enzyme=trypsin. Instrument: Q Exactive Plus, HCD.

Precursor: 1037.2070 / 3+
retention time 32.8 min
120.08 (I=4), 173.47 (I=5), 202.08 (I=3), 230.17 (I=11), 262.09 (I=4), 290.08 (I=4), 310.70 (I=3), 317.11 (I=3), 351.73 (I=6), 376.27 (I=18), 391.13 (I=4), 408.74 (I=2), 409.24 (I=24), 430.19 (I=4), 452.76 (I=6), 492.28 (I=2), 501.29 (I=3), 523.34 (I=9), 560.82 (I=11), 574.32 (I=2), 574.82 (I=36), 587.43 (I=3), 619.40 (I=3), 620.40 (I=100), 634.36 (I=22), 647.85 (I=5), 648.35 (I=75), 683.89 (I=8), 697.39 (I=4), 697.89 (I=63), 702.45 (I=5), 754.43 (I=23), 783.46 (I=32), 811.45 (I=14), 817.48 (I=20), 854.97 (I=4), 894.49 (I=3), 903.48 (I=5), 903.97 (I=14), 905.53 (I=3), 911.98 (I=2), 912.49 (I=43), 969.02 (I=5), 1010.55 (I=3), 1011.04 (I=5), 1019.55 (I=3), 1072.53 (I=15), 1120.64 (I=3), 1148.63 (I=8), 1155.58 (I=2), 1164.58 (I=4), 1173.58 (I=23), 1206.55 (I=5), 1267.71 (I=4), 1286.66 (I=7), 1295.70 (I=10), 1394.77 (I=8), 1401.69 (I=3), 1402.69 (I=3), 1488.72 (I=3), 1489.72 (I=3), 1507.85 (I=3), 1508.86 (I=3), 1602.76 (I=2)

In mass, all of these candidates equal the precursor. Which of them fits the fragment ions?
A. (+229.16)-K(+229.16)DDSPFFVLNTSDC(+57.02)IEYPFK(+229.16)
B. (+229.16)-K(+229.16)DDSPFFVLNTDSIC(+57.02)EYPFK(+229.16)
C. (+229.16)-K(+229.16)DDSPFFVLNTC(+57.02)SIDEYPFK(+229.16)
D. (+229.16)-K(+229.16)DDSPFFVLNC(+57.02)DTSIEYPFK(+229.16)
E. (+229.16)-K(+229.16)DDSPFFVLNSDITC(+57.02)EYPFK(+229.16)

Final answer: E, (+229.16)-K(+229.16)DDSPFFVLNSDITC(+57.02)EYPFK(+229.16). A count of matched b and y ions gives 24 for A, 26 for B, 24 for C, 24 for D and 30 for E.

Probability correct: 99%
Ions assigned:
120.08	immonium F
202.08	int NS
230.17	tag ion
262.09	int TC(+57.02)
290.08	int C(+57.02)E
310.70	y3^2
317.11	int NSD
351.73	b2^2
376.27	y1
391.13	int TC(+57.02)E
409.24	b3^2
430.19	int LNSD
452.76	b4^2
492.28	b5-H2O^2
501.29	b5^2
523.34	y2
574.82	b6^2
587.43	b1
620.40	y3
648.35	b7^2
697.89	b8^2
702.45	b2
754.43	b9^2
783.46	y4
811.45	b10^2
817.48	b3
854.97	b11^2
894.49	y5-H2O
903.48	b12-H2O^2
903.97	b12-NH3^2
969.02	b13^2
1010.55	b14-H2O^2
1011.04	b14-NH3^2
1019.55	b14^2
1072.53	y6
1120.64	a6
1148.63	b6
1155.58	y7-H2O
1173.58	y7
1267.71	a7
1286.66	y8
1295.70	b7
1394.77	b8
1401.69	y9
1402.69	y9 isotope
1488.72	y10
1489.72	y10 isotope
1507.85	b9
1508.86	b9 isotope
1602.76	y11